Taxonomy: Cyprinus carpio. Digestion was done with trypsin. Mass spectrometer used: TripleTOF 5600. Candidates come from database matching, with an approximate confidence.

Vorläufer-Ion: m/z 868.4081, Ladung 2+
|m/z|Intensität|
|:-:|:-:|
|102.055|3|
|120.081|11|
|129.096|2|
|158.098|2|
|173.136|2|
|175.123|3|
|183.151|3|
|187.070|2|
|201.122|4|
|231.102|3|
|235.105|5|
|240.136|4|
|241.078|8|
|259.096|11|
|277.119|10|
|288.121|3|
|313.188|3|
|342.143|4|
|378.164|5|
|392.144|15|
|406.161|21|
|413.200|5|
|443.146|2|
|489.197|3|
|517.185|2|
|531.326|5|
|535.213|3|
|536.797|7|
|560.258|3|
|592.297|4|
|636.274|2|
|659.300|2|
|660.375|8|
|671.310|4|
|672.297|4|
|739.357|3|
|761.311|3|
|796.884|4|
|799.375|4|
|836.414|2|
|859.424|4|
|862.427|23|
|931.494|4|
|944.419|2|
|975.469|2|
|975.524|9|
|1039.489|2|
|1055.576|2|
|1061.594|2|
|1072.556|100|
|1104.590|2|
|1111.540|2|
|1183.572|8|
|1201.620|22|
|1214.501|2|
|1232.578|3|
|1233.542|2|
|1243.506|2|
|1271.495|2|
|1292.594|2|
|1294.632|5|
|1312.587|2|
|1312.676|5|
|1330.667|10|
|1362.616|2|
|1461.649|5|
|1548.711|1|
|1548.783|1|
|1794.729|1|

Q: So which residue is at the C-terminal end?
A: R = arginine.

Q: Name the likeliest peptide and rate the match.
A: (+42.01)-TDFEEPLSDEEKVR
Confidence: high, 99%
Also possible: none close

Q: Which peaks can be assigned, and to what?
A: 1072.56: y_9; 862.43: y_7; 1201.62: y_10; 406.16: b_3; 259.10: b_2; 120.08: imm. F; 277.12: int(FE); 1330.67: y_11; 975.52: y_8; 241.08: b_2-H2O; 660.38: y_5; 536.80: y_9^2+; 378.16: a_3; 531.33: y_4; 1312.68: y_11-H2O; 592.30: y_10-H2O^2+; 796.88: y_13^2+; 859.42: precursor-H2O^2+; 175.12: y_1; 102.06: imm. E; 231.10: a_2; 535.21: b_4; 739.36: y_12^2+; 761.31: b_6; 517.19: b_4-H2O

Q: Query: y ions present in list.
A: y1, y4, y5, y7, y8, y9, y10, y11, y12 and y13.

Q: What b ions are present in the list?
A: b2, b3, b4 and b6.

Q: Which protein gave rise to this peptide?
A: F-actin-capping protein subunit alpha (LOC109065739, A0A8C1M0X3), residues 2 to 15.